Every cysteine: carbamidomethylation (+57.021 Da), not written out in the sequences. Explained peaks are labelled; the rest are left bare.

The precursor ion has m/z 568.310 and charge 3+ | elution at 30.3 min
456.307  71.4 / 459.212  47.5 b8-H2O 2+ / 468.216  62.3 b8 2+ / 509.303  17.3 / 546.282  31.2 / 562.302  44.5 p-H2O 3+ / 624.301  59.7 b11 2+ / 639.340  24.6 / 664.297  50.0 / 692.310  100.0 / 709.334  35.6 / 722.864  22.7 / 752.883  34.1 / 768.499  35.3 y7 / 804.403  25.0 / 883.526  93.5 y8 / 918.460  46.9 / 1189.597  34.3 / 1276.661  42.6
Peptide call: DRDFSAKDALQPVLK
Assignment confidence: 90%
Modifications: none | Share of listed intensity explained: 39% | Backbone bonds with an ion: 3 of 14 | Precursor neutral mass: 1701.908 Da

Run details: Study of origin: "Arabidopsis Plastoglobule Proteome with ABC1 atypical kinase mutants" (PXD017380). The origin of the sample is Arabidopsis thaliana. Conditions of this sample: strain: Col-0; time: 2.5 weeks growth; medium: soil, 16 hour photoperiod. Enzymatic digestion was performed using trypsin. MS used: Q Exactive.